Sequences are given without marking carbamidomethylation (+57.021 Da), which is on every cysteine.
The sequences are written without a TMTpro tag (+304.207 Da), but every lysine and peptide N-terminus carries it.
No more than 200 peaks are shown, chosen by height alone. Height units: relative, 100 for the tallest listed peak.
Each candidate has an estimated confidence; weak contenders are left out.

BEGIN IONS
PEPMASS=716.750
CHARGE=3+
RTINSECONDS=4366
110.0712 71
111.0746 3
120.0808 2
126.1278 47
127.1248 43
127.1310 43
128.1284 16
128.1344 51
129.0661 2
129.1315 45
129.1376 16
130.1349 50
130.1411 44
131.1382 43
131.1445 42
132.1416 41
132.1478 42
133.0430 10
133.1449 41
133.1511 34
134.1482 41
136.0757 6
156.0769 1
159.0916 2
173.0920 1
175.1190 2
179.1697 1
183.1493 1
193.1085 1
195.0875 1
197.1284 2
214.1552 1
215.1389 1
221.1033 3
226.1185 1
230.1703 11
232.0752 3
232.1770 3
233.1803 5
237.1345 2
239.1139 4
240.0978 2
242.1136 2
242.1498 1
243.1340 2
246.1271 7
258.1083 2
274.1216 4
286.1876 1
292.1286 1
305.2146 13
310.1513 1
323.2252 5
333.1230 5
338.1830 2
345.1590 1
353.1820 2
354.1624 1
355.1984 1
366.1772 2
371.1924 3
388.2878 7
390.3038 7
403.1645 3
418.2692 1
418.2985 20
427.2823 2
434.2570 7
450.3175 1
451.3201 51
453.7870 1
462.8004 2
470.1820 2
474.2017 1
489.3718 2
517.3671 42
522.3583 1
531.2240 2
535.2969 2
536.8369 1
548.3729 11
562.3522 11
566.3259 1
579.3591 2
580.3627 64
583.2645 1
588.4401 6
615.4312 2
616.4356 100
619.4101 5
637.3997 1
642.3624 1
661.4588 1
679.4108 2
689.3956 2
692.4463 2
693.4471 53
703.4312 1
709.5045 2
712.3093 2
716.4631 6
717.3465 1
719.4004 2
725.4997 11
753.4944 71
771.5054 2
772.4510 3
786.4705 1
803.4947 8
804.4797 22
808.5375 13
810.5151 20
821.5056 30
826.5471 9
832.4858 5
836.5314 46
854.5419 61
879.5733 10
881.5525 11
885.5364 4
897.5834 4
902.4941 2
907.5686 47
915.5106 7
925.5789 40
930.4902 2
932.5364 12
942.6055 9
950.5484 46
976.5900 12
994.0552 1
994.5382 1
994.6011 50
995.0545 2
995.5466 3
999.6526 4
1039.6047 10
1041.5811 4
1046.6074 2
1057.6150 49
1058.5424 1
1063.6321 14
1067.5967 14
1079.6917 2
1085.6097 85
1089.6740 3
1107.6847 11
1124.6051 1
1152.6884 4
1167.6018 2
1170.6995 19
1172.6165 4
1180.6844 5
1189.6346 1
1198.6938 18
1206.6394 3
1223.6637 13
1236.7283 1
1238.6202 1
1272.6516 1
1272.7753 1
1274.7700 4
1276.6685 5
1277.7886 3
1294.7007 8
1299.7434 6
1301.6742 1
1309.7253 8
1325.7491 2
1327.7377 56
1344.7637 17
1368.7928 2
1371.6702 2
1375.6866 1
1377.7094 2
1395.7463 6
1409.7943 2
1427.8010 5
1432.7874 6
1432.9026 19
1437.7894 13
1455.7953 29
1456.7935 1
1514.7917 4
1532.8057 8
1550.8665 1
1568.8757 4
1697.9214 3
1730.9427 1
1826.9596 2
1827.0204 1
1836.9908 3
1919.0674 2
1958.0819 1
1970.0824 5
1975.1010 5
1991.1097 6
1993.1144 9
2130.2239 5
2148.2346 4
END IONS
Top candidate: IVVHTACIEQLEK (confidence 0.99)
Modified residues: only the fixed ones | Explained intensity: 81% | Bonds covered: 12 of 12 | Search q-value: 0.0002 | Protein's organism: Rattus norvegicus | Measured neutral mass: 2147.228 Da
Assignments:
m/z 110.07: immonium H
m/z 111.07: immonium H isotope
m/z 126.13: tag reporter
m/z 127.12: tag reporter
m/z 127.13: tag reporter
m/z 128.13: tag reporter
m/z 128.13: tag reporter
m/z 129.13: tag reporter
m/z 129.14: tag reporter
m/z 130.13: tag reporter
m/z 130.14: tag reporter
m/z 131.14: tag reporter
m/z 131.14: tag reporter
m/z 132.14: tag reporter
m/z 132.15: tag reporter
m/z 133.04: immonium C(cam)
m/z 133.14: tag reporter
m/z 133.15: tag reporter
m/z 134.15: tag reporter
m/z 173.09: int TA
m/z 214.16: int QL-CO
m/z 215.14: int IE-CO
m/z 221.10: int HT-H2O
m/z 232.08: int AC
m/z 237.13: int VH
m/z 239.11: int HT
m/z 240.10: int EQ-H2O
m/z 242.15: int QL
m/z 243.13: int IE
m/z 246.13: int CI-CO
m/z 258.11: int EQ
m/z 274.12: int CI
m/z 305.21: intact tag
m/z 310.15: int HTA
m/z 333.12: int TAC
m/z 338.18: int VHT
m/z 345.16: int ACI
m/z 353.18: int IEQ-H2O
m/z 371.19: int IEQ
m/z 390.30: a1
m/z 403.16: int CIE
m/z 418.30: b1
m/z 451.32: y1
m/z 470.18: int HTAC
m/z 474.20: int ACIE
m/z 489.37: a2
m/z 517.37: b2
m/z 531.22: int CIEQ
m/z 562.35: y2-H2O
m/z 580.36: y2
m/z 588.44: a3
m/z 616.44: b3
m/z 693.45: y3
m/z 719.40: b10-H2O^2+
m/z 725.50: a4
m/z 753.49: b4
m/z 803.49: y4-H2O
m/z 804.48: y4-NH3
m/z 821.51: y4
m/z 826.55: a5
m/z 836.53: b5-H2O
m/z 854.54: b5
m/z 897.58: a6
m/z 907.57: b6-H2O
m/z 925.58: b6
m/z 932.54: y5-H2O
m/z 950.55: y5
m/z 1046.61: y6-NH3
m/z 1057.62: a7
m/z 1063.63: y6
m/z 1067.60: b7-H2O
m/z 1085.61: b7
m/z 1170.70: a8
m/z 1180.68: b8-H2O
m/z 1198.69: b8
m/z 1206.64: y7-NH3
m/z 1223.66: y7
m/z 1294.70: y8
m/z 1299.74: a9
m/z 1309.73: b9-H2O
m/z 1327.74: b9
m/z 1395.75: y9
m/z 1427.80: a10
m/z 1437.79: b10-H2O
m/z 1455.80: b10
m/z 1456.79: b10 isotope
m/z 1514.79: y10-H2O
m/z 1532.81: y10
m/z 1550.87: b11-H2O
m/z 1568.88: b11
m/z 1697.92: b12
m/z 1730.94: y12
m/z 2148.23: p

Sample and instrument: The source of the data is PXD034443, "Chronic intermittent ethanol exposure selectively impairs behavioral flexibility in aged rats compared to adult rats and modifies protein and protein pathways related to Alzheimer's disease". Sample origin: Rattus norvegicus. Recorded for this sample: material: hippocampus; time: young adult (8 weeks old at start); tmt mix: ethanol gavage and water gavage rats; fraction: 6. Proteins were proteolysed with trypsin. Analysis was carried out on Q Exactive HF.